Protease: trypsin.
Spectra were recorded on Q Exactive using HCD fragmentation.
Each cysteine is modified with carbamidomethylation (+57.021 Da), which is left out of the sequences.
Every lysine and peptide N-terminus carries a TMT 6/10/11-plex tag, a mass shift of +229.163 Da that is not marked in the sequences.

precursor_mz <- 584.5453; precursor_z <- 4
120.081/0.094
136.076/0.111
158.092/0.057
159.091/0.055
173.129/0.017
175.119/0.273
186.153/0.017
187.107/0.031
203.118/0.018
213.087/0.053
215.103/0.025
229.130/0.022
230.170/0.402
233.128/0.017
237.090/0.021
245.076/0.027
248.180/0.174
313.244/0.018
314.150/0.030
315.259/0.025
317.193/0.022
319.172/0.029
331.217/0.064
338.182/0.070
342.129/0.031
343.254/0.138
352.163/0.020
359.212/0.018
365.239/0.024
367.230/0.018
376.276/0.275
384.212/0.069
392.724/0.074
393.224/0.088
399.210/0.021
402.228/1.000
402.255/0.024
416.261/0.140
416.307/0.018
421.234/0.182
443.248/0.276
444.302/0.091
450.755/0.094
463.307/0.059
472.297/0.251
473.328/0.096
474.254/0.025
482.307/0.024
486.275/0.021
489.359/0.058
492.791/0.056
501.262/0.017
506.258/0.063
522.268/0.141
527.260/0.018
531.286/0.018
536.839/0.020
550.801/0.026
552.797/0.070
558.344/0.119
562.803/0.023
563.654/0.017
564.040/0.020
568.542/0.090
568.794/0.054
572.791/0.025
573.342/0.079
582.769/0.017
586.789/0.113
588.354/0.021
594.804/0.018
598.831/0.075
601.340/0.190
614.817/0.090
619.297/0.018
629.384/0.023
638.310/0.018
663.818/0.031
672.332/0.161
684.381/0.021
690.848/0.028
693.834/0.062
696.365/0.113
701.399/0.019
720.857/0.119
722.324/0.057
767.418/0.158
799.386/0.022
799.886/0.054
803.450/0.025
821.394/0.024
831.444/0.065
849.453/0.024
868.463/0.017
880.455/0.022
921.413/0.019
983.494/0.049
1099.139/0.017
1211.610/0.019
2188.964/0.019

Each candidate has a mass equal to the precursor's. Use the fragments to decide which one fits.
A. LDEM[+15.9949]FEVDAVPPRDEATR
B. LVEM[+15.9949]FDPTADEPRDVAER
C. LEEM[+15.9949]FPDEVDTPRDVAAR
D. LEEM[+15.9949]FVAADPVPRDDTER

C
Matched b and y ions stand at 2 for A, 2 for B, 12 for C and 5 for D.

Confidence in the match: good, 90%
Annotated peaks:
imm F 120.081
y1-NH3 158.092
y1 175.119
y2-NH3 229.130
intact tag 230.170
a1 315.259
y3 317.193
int PDE 342.129
b1 343.254
y7-NH3++ 384.212
y7++ 392.724
y4 416.261
y8++ 443.248
a2 444.302
b2 472.297
y5 531.286
precursor-CH4SO++++ 568.542
precursor-CH4SO++++ M+1 568.794
a3 573.342
b3 601.340
y11++ 614.817
y12-NH3++ 663.818
y12++ 672.332
b4-CH4SO 684.381
y13++ 720.857
y7-NH3 767.418
b5-CH4SO 831.444
y8-NH3 868.463
y9-NH3 983.494
y11-NH3 1211.610